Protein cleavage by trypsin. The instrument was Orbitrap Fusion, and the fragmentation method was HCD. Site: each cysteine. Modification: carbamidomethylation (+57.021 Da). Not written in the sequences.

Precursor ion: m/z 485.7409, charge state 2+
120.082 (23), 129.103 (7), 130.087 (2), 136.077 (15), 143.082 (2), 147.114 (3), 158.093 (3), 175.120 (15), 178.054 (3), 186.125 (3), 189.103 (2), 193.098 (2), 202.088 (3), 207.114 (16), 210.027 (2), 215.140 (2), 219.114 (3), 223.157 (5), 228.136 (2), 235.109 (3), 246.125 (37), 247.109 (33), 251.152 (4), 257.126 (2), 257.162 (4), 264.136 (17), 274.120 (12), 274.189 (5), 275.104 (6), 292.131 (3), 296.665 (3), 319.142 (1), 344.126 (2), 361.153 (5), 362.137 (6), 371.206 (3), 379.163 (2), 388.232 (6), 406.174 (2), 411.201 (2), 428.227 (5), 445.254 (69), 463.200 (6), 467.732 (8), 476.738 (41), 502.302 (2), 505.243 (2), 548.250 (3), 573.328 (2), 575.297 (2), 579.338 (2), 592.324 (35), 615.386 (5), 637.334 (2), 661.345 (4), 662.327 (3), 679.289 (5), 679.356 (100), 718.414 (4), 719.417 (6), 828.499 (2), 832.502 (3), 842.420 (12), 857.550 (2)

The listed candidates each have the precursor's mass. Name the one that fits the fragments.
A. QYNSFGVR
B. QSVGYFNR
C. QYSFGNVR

Answer: C
Matched fragment ions of the b and y series: 6 for A, 2 for B and 10 for C.

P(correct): 99%
Ions assigned: {"175.120": "y1 +R", "274.189": "y2 +V", "388.232": "y3 +N", "445.254": "y4 +G", "592.324": "y5 +F", "296.665": "y5++", "679.356": "y6 +S", "842.420": "y7 +Y", "292.131": "b2 +QY", "379.163": "b3 +S", "158.093": "y1-NH3", "257.162": "y2-NH3", "371.206": "y3-NH3", "428.227": "y4-NH3", "575.297": "y5-NH3", "661.345": "y6-H2O", "662.327": "y6-NH3", "274.120": "b2-H2O", "275.104": "b2-NH3", "361.153": "b3-H2O", "362.137": "b3-NH3", "679.289": "b6-H2O", "264.136": "a2", "476.738": "precursor-H2O++", "207.114": "int SF-CO", "235.109": "int SF", "319.142": "int FGN", "406.174": "int SFGN", "120.082": "immonium F", "136.077": "immonium Y"}